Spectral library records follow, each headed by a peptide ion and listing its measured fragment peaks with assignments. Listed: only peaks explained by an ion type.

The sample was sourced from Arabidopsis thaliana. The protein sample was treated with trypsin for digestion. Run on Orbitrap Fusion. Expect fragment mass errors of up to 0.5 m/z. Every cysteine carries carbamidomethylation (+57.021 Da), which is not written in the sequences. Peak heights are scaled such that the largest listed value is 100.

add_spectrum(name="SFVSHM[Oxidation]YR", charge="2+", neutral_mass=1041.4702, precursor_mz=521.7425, peaks=[(136.09, 8, "immonium Y"), (175.20, 10, "y1+"), (207.11, 100, "a2+"), (235.15, 49, "b2+"), (338.09, 11, "y2+"), (355.26, 17, "y5++"), (421.33, 12, "b4+"), (485.27, 11, "y3+"), (512.70, 13, "precursor-H2O++"), (558.29, 15, "b5+"), (622.39, 22, "y4+"), (691.35, 9, "y5-H2O+"), (709.25, 66, "y5+"), (710.32, 15, "y5+ isotope"), (808.46, 22, "y6+"), (809.48, 15, "y6+ isotope")])
ID confidence: 99%

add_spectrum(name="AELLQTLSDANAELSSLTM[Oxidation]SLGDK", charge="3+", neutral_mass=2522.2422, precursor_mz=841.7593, peaks=[(147.05, 16, "y1+"), (173.10, 25, "a2+"), (201.18, 100, "b2+"), (314.21, 88, "b3+"), (319.12, 37, "y3+"), (427.26, 20, "b4+"), (432.27, 18, "y4+"), (501.31, 17, "y5-H2O+"), (519.31, 37, "y5+"), (584.25, 19, "y11++"), (656.29, 26, "b6+"), (666.38, 28, "y6+"), (767.37, 60, "y7+"), (768.34, 33, "y7+ isotope"), (880.47, 31, "y8+"), (967.51, 47, "y9+"), (968.56, 19, "y9+ isotope"), (1054.50, 94, "y10+"), (1055.45, 61, "y10+ isotope"), (1167.58, 38, "y11+"), (1168.64, 31, "y11+ isotope"), (1296.58, 24, "y12+")])
ID confidence: 99%

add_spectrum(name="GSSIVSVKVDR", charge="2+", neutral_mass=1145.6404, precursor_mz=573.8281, peaks=[(144.99, 5, "b2+"), (175.20, 31, "y1+"), (214.20, 23, "b3-H2O+"), (232.08, 13, "b3+"), (272.20, 7, "y2-H2O+"), (317.24, 14, "a4+"), (327.12, 25, "b4-H2O+"), (345.29, 14, "b4+"), (352.20, 16, "y6++"), (389.18, 8, "y3+"), (401.78, 24, "y7++"), (444.39, 6, "b5+"), (458.20, 12, "y8++"), (500.30, 7, "y4-NH3+"), (501.74, 9, "y9++"), (517.25, 15, "y4+"), (518.32, 5, "y4+ isotope"), (531.33, 6, "b6+"), (616.40, 15, "y5+"), (703.42, 100, "y6+"), (704.37, 26, "y6+ isotope"), (784.56, 7, "y7-H2O+"), (802.47, 97, "y7+"), (803.45, 31, "y7+ isotope"), (915.57, 10, "y8+"), (972.70, 5, "b10+"), (1002.63, 10, "y9+")])
ID confidence: 99%

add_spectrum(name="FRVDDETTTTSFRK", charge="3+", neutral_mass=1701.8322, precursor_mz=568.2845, peaks=[(129.17, 17, "y1-H2O+"), (287.19, 14, "b2-NH3+"), (304.20, 11, "b2+"), (319.70, 19, "y5++"), (433.26, 12, "y3-NH3+"), (450.42, 21, "y3+"), (471.57, 10, "y8++"), (473.93, 37, "b8-H2O++"), (518.36, 12, "b4+"), (524.39, 10, "b9-H2O++"), (537.31, 64, "y4+"), (538.38, 27, "y4+ isotope"), (633.35, 71, "b5+"), (634.32, 35, "b5+ isotope"), (638.40, 91, "y5+"), (639.35, 38, "y5+ isotope"), (734.42, 17, "a6+"), (739.38, 96, "y6+"), (740.40, 46, "y6+ isotope"), (762.39, 100, "b6+"), (763.42, 40, "b6+ isotope"), (840.48, 49, "y7+"), (841.49, 24, "y7+ isotope"), (845.40, 36, "b7-H2O+"), (846.39, 22, "b7-H2O+ isotope"), (863.36, 46, "b7+"), (864.37, 23, "b7+ isotope"), (946.42, 23, "b8-H2O+"), (947.40, 15, "b8-H2O+ isotope"), (964.46, 17, "b8+")])
ID confidence: 99%